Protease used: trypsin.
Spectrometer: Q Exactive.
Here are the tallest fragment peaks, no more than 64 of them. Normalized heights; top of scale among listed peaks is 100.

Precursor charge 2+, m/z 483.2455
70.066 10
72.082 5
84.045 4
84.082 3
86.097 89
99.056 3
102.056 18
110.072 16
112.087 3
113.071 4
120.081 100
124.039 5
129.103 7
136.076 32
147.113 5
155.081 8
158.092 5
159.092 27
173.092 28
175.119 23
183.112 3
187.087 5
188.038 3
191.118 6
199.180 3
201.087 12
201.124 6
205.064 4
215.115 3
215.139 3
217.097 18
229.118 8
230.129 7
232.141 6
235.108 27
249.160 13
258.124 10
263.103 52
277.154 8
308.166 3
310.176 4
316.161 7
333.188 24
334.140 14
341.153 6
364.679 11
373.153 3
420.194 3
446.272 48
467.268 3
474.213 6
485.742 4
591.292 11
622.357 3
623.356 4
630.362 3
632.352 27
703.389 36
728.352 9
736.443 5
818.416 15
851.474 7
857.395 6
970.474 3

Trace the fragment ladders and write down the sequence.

Charge 2+ and m/z 483.2455 put the neutral mass of the precursor at 964.476 Da.

y series, read from the C-terminus, beginning at water plus a proton (19.018):
y1 175.119: +156.101 = R
y2 232.141: +57.022 = G
y3 333.188: +101.047 = T
y4 446.272: +113.084 = L/I
y5 632.352: +186.080 = W
y6 703.389: +71.037 = A
y7 818.416: +115.027 = D
The gap from the last y ion to the whole peptide (MH+) is 147.07, which corresponds to F

b-ion ladder, read starting at the N-terminus, from a single proton (1.007):
b2 263.103: +262.096 = tentatively D + F, or M + M, order unknown
b3 334.140: +71.037 = A

The matched peptide is FDAWITGR, calculated mass 964.477 Da. Telling L from I takes more than these masses.

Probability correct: 0.99
Ion assignments: [(86.097, "immonium L/I"), (112.087, "immonium R-NH3"), (120.081, "immonium F"), (158.092, "y1-NH3"), (159.092, "immonium W"), (175.119, "y1"), (215.115, "y2-NH3"), (215.139, "internal IT"), (230.129, "internal AW-CO"), (232.141, "y2"), (235.108, "a2"), (258.124, "internal AW"), (263.103, "b2"), (308.166, "y5-NH3++"), (316.161, "y3-NH3"), (333.188, "y3"), (334.140, "b3"), (373.153, "internal DAW"), (446.272, "y4"), (632.352, "y5"), (703.389, "y6"), (818.416, "y7")]